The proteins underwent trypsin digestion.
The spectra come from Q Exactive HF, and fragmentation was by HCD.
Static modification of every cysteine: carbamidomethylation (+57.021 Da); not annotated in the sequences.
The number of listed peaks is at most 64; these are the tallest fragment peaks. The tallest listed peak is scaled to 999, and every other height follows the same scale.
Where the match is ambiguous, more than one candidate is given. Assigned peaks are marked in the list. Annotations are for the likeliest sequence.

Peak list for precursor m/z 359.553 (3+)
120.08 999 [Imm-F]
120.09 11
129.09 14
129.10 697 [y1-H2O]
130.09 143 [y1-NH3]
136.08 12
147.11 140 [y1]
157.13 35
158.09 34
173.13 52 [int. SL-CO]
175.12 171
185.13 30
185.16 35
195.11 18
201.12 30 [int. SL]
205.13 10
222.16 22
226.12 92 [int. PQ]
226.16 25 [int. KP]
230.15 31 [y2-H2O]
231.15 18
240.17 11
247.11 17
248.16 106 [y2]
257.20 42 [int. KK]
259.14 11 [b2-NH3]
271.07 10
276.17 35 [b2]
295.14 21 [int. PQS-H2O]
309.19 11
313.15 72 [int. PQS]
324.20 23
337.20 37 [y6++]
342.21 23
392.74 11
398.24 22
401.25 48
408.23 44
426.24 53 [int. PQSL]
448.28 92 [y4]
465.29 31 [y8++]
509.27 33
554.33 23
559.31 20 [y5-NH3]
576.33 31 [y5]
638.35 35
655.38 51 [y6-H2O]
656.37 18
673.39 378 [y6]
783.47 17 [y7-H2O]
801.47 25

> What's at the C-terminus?
Lysine [K].

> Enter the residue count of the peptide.
Residues: 9.

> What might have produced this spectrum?
1. FKKPQSLTK [near certain]

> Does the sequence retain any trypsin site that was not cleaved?
No cut occurred after K2, so the count is 1.

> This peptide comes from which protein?
Cholinesterase (BCHE, P06276), residues 71 to 79.

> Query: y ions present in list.
y1, y2, y4, y5, y6 and y8.

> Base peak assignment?
mz=120.08; ion=Imm-F; description=the immonium ion of phenylalanine